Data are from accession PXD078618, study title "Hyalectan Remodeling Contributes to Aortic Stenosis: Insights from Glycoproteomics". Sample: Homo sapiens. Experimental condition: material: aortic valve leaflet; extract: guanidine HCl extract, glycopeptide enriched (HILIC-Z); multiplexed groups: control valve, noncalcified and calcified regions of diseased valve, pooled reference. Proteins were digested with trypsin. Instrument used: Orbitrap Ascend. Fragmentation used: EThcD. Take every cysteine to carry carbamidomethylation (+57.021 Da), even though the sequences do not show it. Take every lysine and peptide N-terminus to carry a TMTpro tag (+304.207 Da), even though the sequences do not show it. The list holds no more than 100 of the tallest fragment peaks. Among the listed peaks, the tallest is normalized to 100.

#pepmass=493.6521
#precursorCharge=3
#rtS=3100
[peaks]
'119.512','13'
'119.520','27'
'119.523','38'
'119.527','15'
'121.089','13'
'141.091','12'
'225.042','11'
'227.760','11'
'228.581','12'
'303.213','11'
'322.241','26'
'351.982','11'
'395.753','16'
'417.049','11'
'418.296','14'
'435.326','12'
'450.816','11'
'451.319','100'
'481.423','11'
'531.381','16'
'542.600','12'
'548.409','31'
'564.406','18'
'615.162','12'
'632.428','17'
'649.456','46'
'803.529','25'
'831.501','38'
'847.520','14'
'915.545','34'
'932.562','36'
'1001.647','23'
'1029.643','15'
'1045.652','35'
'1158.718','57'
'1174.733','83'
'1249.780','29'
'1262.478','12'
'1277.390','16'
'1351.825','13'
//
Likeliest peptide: IITGPEIK
How sure: near certain
Modifications: only the fixed ones; Chemical formula: C56[13C]14H121N11[15N]4O18; Monoisotopic mass: 1477.9365 Da; Precursor mass error: -1.4 ppm; Neutral mass: 1477.934 Da; Order taken from the database: none
Peak annotations:
* 451.319 = y1
* 649.456 = c3
* 831.501 = z5
* 1045.652 = c7
* 915.545 = b6
* 548.409 = c2
* 803.529 = c5
* 564.406 = y2
* 632.428 = b3
* 395.753 = y4²⁺
* 531.381 = b2
* 847.520 = y5
* 418.296 = b1
* 435.326 = c1